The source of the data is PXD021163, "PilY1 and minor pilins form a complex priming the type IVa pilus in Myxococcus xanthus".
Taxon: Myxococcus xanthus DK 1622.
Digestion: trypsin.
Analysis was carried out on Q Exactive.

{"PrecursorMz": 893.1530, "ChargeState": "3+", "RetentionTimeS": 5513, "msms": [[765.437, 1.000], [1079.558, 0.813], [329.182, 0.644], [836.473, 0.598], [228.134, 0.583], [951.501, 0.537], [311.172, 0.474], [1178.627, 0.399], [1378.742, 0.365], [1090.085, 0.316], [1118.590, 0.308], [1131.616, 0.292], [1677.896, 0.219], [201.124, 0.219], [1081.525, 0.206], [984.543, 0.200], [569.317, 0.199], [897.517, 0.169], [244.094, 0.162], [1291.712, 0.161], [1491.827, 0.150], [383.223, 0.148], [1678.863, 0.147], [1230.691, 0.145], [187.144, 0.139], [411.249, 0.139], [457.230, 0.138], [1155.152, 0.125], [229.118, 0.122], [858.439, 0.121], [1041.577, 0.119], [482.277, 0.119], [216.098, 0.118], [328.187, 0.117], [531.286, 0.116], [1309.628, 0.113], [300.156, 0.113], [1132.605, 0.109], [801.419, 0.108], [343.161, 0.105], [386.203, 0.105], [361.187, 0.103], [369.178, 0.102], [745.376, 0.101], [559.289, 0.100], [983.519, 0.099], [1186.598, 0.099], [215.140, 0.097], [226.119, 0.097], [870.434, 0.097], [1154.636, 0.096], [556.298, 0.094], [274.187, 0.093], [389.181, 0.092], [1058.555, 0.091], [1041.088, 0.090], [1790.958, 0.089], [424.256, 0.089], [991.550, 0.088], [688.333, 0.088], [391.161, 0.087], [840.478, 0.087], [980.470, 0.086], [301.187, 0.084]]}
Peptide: LNTLGPGAYLGEISLVQDAPVSAHVR, 0.99
Mass error: +5.1 ppm
Matched intensity: 70%
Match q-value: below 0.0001
Protein: Cyclic nucleotide-binding domain protein (MXAN_4084, Q1D511)
Organism: Myxococcus xanthus
Neutral mass: 2676.437 Da
Residues the ladder does not order: L1-N2, P6-L10, G11-E12, P20-V21, S22-A23, V25-R26
What each peak is: 765.437 = y7, 1079.558 = y10, 329.182 = b3, 836.473 = y8, 228.134 = b2, 951.501 = y9, 311.172 = b3-H2O, 1178.627 = y11, 1378.742 = y13, 1090.085 = y21 2+, 1118.590 = y22 2+, 1677.896 = y16, 201.124 = int(IS), 569.317 = y5, 244.094 = int(QD), 1291.712 = y12, 1491.827 = y14, 383.223 = y7 2+, 187.144 = int(TL-CO), 411.249 = y3, 216.098 = int(NT), 300.156 = int(LGE), 343.161 = int(VQD), 386.203 = int(NTLG), 559.289 = int(PGAYLG), 983.519 = b10-NH3, 215.140 = int(TL), 226.119 = int(PGA), 870.434 = b9-NH3, 274.187 = y2, 389.181 = int(PGAY), 424.256 = b4-H2O, 301.187 = a3